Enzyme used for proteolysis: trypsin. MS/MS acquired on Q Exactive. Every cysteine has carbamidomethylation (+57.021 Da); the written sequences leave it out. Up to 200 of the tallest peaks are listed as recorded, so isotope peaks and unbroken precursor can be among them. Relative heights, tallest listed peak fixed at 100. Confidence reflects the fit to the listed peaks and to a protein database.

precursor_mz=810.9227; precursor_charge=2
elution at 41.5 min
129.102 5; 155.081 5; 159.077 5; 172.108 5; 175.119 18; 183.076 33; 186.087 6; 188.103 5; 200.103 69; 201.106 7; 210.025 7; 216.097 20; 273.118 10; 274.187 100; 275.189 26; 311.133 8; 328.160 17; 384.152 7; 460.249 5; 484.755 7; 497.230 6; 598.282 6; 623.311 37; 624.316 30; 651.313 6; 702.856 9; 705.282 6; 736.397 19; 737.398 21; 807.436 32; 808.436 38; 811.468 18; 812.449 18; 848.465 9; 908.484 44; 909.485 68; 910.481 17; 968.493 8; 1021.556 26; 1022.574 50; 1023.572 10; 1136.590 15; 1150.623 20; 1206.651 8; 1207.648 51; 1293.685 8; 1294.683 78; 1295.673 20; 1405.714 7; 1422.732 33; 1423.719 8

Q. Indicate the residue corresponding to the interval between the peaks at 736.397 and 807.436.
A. The match is alanine (A): gap 71.039, residue mass 71.037.

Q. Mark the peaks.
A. 175.119 -> y(1) | 274.187 -> y(2) | 460.249 -> y(4) | 623.311 -> y(5) | 736.397 -> y(6) | 807.436 -> y(7) | 908.484 -> y(8) | 1021.556 -> y(9) | 1206.651 -> y(11) | 1293.685 -> y(12) | 200.103 -> b(2) | 328.160 -> b(3) | 702.856 -> y(13)-NH3(2+) | 183.076 -> b(2)-NH3 | 311.133 -> b(3)-NH3 | 172.108 -> a(2) | 186.087 -> int. GQ | 188.103 -> int. QS-CO | 216.097 -> int. QS | 273.118 -> int. QSG | 201.106 -> b(2) isotope | 275.189 -> y(2) isotope | 624.316 -> y(5) isotope

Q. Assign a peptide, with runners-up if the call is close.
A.
#1 AQQSGQLTAIYADVR (confidence 99%)

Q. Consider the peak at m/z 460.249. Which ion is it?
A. m/z 460.249 is identified as y(4), representing the last 4 residues (ADVR), charge 1+.